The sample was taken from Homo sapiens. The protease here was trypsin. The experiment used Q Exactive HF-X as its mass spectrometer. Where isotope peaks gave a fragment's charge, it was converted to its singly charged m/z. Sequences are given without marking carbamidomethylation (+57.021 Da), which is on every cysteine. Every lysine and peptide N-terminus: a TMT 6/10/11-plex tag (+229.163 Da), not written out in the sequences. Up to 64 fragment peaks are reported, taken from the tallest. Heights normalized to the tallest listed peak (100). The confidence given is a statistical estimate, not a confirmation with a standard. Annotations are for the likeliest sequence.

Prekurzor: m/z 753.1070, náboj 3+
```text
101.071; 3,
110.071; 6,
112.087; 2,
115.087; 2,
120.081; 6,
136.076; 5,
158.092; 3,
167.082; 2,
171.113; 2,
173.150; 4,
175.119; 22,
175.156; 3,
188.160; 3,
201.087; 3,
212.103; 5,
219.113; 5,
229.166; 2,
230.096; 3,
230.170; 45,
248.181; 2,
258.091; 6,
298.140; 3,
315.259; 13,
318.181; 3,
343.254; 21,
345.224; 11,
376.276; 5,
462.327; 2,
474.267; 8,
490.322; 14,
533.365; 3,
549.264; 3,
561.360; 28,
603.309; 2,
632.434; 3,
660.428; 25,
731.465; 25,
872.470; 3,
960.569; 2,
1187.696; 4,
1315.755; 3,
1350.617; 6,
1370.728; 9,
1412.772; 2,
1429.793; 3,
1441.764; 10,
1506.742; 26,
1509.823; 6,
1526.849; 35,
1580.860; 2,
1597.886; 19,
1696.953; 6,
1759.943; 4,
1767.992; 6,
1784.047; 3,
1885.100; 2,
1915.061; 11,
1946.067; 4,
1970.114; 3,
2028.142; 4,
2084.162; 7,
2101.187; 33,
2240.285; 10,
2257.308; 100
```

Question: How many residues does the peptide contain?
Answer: Length: 16 residues.

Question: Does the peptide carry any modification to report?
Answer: Yes, list deamidation on Q13.

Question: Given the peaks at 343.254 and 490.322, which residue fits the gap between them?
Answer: With a residue mass of 147.068, phenylalanine (F) matches the gap of 147.068.

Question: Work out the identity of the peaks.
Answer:
ion	m/z
y1 +R	175.119
y3 +GL	345.224
y4 +Q[Deamidated]	474.267
y5 +E	603.309
y6 +K	960.569
y8 +NL	1187.696
y9 +Q	1315.755
y10 +N	1429.793
y11 +P	1526.849
y12 +A	1597.886
y13 +V	1696.953
y14 +A	1767.992
y15 +F	1915.061
b1 +L	343.254
b2 +F	490.322
b3 +A	561.360
b4 +V	660.428
b5 +A	731.465
b12	1784.047
b14 +Q[Deamidated]G	1970.114
y1-NH3	158.092
y10-NH3	1412.772
y11-NH3	1509.823
y12-NH3	1580.860
a1	315.259
a2	462.327
a3	533.365
a4	632.434
parent	2257.308
internal-AV	171.113
internal-PN	212.103
internal-FA	219.113
internal-FAV	318.181
imm(Q)	101.071
imm(R-NH3)	112.087
imm(F)	120.081
cleaved tag	230.170

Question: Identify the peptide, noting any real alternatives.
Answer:
1. LFAVAPNQNLKEQ[Deamidated]GLR: 99%